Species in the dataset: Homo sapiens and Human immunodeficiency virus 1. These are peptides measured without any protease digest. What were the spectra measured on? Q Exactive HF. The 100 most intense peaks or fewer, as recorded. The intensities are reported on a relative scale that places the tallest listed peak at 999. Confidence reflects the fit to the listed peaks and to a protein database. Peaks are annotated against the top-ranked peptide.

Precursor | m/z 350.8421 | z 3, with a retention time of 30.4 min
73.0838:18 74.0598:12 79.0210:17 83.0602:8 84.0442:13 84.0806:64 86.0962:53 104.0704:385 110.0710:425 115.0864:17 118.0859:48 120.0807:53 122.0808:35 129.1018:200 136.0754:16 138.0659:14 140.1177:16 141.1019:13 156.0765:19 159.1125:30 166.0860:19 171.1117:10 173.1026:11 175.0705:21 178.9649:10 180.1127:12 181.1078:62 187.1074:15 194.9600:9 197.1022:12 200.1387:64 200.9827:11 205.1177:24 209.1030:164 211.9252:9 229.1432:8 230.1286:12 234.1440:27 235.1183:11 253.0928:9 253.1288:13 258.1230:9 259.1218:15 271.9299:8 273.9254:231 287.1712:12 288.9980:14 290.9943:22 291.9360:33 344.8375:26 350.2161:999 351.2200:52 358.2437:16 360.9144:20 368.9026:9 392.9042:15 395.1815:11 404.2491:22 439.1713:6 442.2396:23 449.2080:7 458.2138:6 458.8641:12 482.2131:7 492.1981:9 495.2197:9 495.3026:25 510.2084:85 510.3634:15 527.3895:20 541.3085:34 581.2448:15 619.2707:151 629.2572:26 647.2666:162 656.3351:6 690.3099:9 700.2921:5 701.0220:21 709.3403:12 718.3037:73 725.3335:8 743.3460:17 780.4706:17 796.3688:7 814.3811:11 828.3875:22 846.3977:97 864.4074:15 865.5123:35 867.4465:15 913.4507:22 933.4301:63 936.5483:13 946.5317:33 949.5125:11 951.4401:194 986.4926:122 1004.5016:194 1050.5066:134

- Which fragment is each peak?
  118.09 = y1 +V, 205.12 = y2 +S, 404.25 = y4 +AK, 541.31 = y5 +H, 656.34 = y6 +D, 913.45 = y8 +AW, 209.10 = b2 +HA, 395.18 = b3 +W, 510.21 = b4 +D, 647.27 = b5 +H, 718.30 = b6 +A, 846.40 = b7 +K, 933.43 = b8 +S, 187.11 = y2-H2O, 492.20 = b4-H2O, 629.26 = b5-H2O, 700.29 = b6-H2O, 828.39 = b7-H2O, 458.21 = b8-H2O 2+, 181.11 = a2, 482.21 = a4, 619.27 = a5, 690.31 = a6, 344.84 = p-H2O 3+, 1050.51 = p, 287.17 = int. AKS, 439.17 = int. WDH, 84.08 = immonium K-NH3, 110.07 = immonium H

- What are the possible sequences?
  #1 HAWDHAKSV (0.99)

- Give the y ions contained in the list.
  y1, y2, y4, y5, y6 and y8.

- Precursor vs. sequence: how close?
  Taking 350.8420 as the calculated m/z, the error equals +0.2 ppm.

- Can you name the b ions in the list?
  b2, b3, b4, b5, b6, b7 and b8.

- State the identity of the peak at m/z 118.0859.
  It is y1 at m/z 118.0859: the last residue (V), charge 1+.